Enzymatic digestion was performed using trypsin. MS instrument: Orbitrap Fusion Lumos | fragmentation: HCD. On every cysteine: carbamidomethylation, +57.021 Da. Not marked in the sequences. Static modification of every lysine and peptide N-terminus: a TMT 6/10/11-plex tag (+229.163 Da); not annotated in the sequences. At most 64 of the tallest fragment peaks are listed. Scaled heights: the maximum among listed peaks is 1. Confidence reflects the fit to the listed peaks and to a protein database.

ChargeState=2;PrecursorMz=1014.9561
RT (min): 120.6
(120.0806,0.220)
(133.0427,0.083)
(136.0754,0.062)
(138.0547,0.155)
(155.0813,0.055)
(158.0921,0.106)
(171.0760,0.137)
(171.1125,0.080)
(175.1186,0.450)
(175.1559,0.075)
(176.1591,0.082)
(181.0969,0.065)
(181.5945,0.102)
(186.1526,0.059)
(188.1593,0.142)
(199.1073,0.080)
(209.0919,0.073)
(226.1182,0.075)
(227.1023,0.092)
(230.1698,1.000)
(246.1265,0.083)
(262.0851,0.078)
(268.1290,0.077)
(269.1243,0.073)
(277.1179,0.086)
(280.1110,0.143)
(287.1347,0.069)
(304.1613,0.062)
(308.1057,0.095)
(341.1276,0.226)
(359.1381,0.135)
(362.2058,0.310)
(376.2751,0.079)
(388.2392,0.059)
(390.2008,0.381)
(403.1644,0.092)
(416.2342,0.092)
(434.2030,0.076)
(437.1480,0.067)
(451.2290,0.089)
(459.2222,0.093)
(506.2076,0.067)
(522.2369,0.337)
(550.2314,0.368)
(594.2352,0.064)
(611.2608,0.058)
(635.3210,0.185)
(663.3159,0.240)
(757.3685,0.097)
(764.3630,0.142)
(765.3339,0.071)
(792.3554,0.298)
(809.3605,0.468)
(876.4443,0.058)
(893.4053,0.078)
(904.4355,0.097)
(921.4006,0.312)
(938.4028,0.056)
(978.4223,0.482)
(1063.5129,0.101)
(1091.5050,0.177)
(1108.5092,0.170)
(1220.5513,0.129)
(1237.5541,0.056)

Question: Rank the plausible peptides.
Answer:
1. CCLEEGLEPTCFER - confident, 99%

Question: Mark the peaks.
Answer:
120.0806,imm(F)
133.0427,imm(C(cam))
158.0921,y1-NH3
171.1125,internal GL
175.1186,y1
181.0969,internal PT-H2O
199.1073,internal PT
209.0919,internal EP-H2O
227.1023,internal EP
230.1698,cleaved tag
262.0851,internal TC
277.1179,internal FE
280.1110,internal CF-CO
287.1347,y2-NH3
304.1613,y2
308.1057,internal CF
341.1276,internal PTC-H2O
359.1381,internal PTC
362.2058,a1
390.2008,b1
403.1644,internal CLE
434.2030,y3-NH3
437.1480,internal CFE
451.2290,y3
506.2076,internal PTCF
522.2369,a2
550.2314,b2
594.2352,y4-NH3
611.2608,y4
635.3210,a3
663.3159,b3
764.3630,a4
792.3554,b4
809.3605,y6
893.4053,a5
921.4006,b5
938.4028,y7
978.4223,b6
1063.5129,a7
1091.5050,b7
1108.5092,y9
1220.5513,b8
1237.5541,y10

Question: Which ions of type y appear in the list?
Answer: y1, y2, y3, y4, y6, y7, y9 and y10.

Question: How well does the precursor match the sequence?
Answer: The theoretical m/z is 1014.9550, which gives an error of +1.1 ppm.

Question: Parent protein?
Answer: Flavin-containing monooxygenase 1 (FMO1, P16549), residues 20 to 33; it is shared, with other genes numbering 3.